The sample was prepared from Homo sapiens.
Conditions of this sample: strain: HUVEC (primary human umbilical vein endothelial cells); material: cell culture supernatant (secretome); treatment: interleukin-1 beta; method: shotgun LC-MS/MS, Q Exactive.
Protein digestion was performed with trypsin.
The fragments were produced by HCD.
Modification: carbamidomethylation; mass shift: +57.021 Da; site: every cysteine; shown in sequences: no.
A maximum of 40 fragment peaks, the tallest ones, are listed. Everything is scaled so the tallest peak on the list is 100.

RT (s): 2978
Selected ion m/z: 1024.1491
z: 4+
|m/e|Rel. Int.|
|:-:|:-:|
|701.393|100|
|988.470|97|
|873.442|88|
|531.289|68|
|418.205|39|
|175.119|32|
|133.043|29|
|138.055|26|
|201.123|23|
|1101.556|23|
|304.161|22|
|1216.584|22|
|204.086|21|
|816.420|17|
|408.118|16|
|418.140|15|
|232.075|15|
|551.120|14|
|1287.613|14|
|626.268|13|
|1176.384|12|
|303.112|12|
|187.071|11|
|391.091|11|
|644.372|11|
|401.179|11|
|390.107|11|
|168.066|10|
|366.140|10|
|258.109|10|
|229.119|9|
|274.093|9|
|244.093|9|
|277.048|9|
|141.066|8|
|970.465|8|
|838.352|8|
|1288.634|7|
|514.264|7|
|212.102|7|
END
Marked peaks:
| m/z | ion |
|---|---|
| 175.119 | y1 |
| 304.161 | y2 |
| 418.205 | y3 |
| 531.289 | y4 |
| 644.372 | y5 |
| 701.393 | y6 |
| 816.420 | y7 |
| 873.442 | y8 |
| 988.470 | y9 |
| 1101.556 | y10 |
| 1216.584 | y11 |
| 1287.613 | y12 |
| 391.091 | b3 |
| 551.120 | b4 |
| 1176.384 | b9 |
| 401.179 | y3-NH3 |
| 514.264 | y4-NH3 |
| 970.465 | y9-H2O |
| 133.043 | a1 |
| 187.071 | internal AD |
| 201.123 | internal DI-CO |
| 212.102 | internal NP |
| 229.119 | internal DI |
| 232.075 | internal AC |
| 244.093 | internal DQ |
| 258.109 | internal AAD |
| 303.112 | internal ACA |
| 418.140 | internal DACA |
| 626.268 | internal PYNHN |
Best match: CDN[Deamidated]CPYNHNPDQADTDNNGEGDACAADIDGDGILNER
Estimated probability: 80%